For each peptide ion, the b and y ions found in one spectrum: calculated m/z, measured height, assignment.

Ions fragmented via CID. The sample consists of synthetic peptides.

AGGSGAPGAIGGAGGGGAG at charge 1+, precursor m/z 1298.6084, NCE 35
    375.162 | 1 "y6"
    401.178 | 1 "b6"
    446.199 | 1 "y7"
    498.231 | 1 "b7"
    503.221 | 1 "y8"
    555.252 | 1 "b8"
    560.242 | 5 "y9"
    626.289 | 1 "b9"
    673.326 | 6 "y10"
    739.373 | 9 "b10"
    744.363 | 2 "y11"
    796.395 | 3 "b11"
    801.385 | 1 "y12"
    853.416 | 2 "b12"
    898.438 | 100 "y13"
    924.453 | 8 "b13"
    969.475 | 5 "y14"
    981.475 | 3 "b14"
    1026.496 | 6 "y15"
    1038.496 | 4 "b15"
    1095.518 | 5 "b16"
    1113.528 | 2 "y16"
    1152.539 | 5 "b17"
    1170.550 | 7 "y17"
    1223.576 | 17 "b18"
    1227.571 | 1 "y18"

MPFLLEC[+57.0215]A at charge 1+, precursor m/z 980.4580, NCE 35
    376.169 | 13 "b3"
    379.128 | 4 "y3"
    489.253 | 20 "b4"
    492.212 | 8 "y4"
    602.337 | 51 "b5"
    605.296 | 7 "y5"
    731.380 | 100 "b6"
    752.365 | 6 "y6"
    849.417 | 11 "y7"
    891.410 | 84 "b7"

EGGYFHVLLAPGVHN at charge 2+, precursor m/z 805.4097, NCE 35
    244.093 | 1 "b3"
    270.120 | 9 "y2"
    354.195 | 1 "y7++"
    369.188 | 1 "y3"
    407.156 | 1 "b4"
    426.210 | 3 "y4"
    452.222 | 1 "b8++"
    460.272 | 3 "y9++"
    523.262 | 74 "y5"
    528.801 | 4 "y10++"
    544.282 | 2 "b10++"
    554.225 | 2 "b5"
    594.299 | 44 "y6"
    602.335 | 5 "y11++"
    621.319 | 6 "b12++"
    670.854 | 3 "b13++"
    691.283 | 20 "b6"
    707.383 | 27 "y7"
    712.378 | 5 "y13++"
    739.383 | 100 "b14++"
    740.888 | 7 "y14++"
    790.352 | 23 "b7"
    820.468 | 27 "y8"
    903.436 | 19 "b8"
    919.536 | 19 "y9"
    1016.520 | 41 "b9"
    1056.595 | 14 "y10"
    1087.557 | 72 "b10"
    1184.610 | 1 "b11"
    1203.663 | 4 "y11"
    1241.631 | 2 "b12"
    1340.700 | 16 "b13"
    1366.727 | 2 "y12"
    1477.759 | 2 "b14"

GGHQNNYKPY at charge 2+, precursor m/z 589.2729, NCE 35
    182.081 | 1 "y1"
    252.109 | 3 "b3"
    279.134 | 73 "y2"
    380.168 | 6 "b4"
    407.229 | 9 "y3"
    450.210 | 2 "b8++"
    463.722 | 1 "y7++"
    494.211 | 4 "b5"
    498.736 | 10 "b9++"
    532.251 | 38 "y8++"
    560.762 | 1 "y9++"
    570.292 | 3 "y4"
    608.254 | 5 "b6"
    684.335 | 2 "y5"
    771.317 | 35 "b7"
    798.378 | 8 "y6"
    899.412 | 100 "b8"
    926.437 | 8 "y7"
    1063.496 | 1 "y8"

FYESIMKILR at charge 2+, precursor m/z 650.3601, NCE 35
    288.203 | 25 "y2"
    311.139 | 36 "b2"
    387.257 | 23 "y6++"
    401.287 | 33 "y3"
    430.773 | 21 "y7++"
    440.182 | 26 "b3"
    450.220 | 8 "b7++"
    495.294 | 85 "y8++"
    527.214 | 25 "b4"
    529.382 | 61 "y4"
    563.304 | 19 "b9++"
    576.826 | 69 "y9++"
    660.423 | 94 "y5"
    771.338 | 11 "b6"
    773.507 | 64 "y6"
    860.539 | 100 "y7"
    899.433 | 8 "b7"
    989.581 | 96 "y8"
    1012.517 | 26 "b8"
    1125.601 | 38 "b9"
    1152.645 | 21 "y9"

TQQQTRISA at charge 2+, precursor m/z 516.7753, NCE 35
    177.087 | 17 "y2"
    230.114 | 39 "b2"
    274.164 | 1 "y5++"
    290.171 | 10 "y3"
    338.193 | 1 "y6++"
    358.172 | 9 "b3"
    372.193 | 27 "b6++"
    402.222 | 11 "y7++"
    428.735 | 58 "b7++"
    446.272 | 30 "y4"
    466.251 | 4 "y8++"
    472.251 | 100 "b8++"
    486.231 | 10 "b4"
    547.320 | 23 "y5"
    587.278 | 7 "b5"
    675.378 | 28 "y6"
    743.379 | 31 "b6"
    803.437 | 81 "y7"
    856.464 | 49 "b7"
    931.496 | 1 "y8"
    943.496 | 1 "b8"

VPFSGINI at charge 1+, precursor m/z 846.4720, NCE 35
    246.145 | 3 "y2"
    344.197 | 6 "b3"
    359.229 | 2 "y3"
    416.250 | 1 "y4"
    431.229 | 14 "b4"
    488.250 | 16 "b5"
    503.282 | 20 "y5"
    601.334 | 100 "b6"
    650.351 | 13 "y6"
    715.377 | 78 "b7"
    747.404 | 57 "y7"

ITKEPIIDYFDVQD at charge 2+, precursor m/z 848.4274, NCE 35
    262.103 | 12 "y2"
    343.234 | 8 "b3"
    361.172 | 7 "y3"
    472.277 | 29 "b4"
    476.199 | 6 "y4"
    537.297 | 1 "b9++"
    569.329 | 5 "b5"
    610.832 | 2 "b10++"
    623.267 | 22 "y5"
    668.345 | 9 "b11++"
    682.413 | 36 "b6"
    717.879 | 7 "b12++"
    741.362 | 8 "y12++"
    781.909 | 57 "b13++"
    786.330 | 27 "y6"
    791.885 | 11 "y13++"
    795.497 | 100 "b7"
    901.357 | 35 "y7"
    910.524 | 41 "b8"
    1014.441 | 29 "y8"
    1073.588 | 35 "b9"
    1127.526 | 2 "y9"
    1220.656 | 33 "b10"
    1224.578 | 40 "y10"
    1335.683 | 25 "b11"
    1353.621 | 14 "y11"
    1434.751 | 55 "b12"
    1481.716 | 4 "y12"
    1582.764 | 1 "y13"

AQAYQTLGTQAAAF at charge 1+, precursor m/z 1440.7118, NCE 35
    608.304 | 2 "y6"
    776.394 | 6 "b7"
    833.415 | 9 "b8"
    879.457 | 6 "y9"
    934.463 | 17 "b9"
    1007.516 | 6 "y10"
    1062.521 | 27 "b10"
    1133.559 | 40 "b11"
    1170.579 | 6 "y11"
    1204.596 | 59 "b12"
    1241.616 | 11 "y12"
    1275.633 | 100 "b13"
    1369.675 | 5 "y13"